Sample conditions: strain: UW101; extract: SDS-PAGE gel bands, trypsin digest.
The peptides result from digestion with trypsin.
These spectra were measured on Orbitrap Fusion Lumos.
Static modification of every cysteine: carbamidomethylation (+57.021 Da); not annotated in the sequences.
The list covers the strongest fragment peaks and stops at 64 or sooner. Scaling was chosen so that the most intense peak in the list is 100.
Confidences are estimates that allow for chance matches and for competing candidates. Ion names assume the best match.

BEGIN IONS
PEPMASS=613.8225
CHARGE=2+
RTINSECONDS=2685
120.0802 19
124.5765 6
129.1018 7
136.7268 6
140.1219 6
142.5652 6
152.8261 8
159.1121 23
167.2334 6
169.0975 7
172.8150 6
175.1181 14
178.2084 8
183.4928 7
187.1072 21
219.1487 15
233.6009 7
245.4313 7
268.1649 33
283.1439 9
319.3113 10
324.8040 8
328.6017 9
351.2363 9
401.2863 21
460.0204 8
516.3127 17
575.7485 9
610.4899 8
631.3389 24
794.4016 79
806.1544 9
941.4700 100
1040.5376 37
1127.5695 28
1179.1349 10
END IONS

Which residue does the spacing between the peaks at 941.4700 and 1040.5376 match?
The residue matching the gap of 99.0676 is valine (V), residue mass 99.0684.

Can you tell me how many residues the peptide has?
The peptide is 10 residues long.

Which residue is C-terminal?
Arginine (R).

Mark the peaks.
{"y1": 175.1181, "y3": 401.2863, "y4": 516.3127, "y5": 631.3389, "y6": 794.4016, "y7": 941.4700, "y8": 1040.5376, "y9": 1127.5695, "b2": 187.1072, "b2-H2O": 169.0975, "b3-H2O": 268.1649, "a2": 159.1121, "immonium F": 120.0802}

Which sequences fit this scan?
VSVFYDDLLR
Reliability: 99%

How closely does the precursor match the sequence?
We calculate m/z 613.8244, so the error is -3.1 ppm.

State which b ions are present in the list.
b2.

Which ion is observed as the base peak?
m/z 941.4700, ion y7, the last 7 residues (FYDDLLR), charge 1+.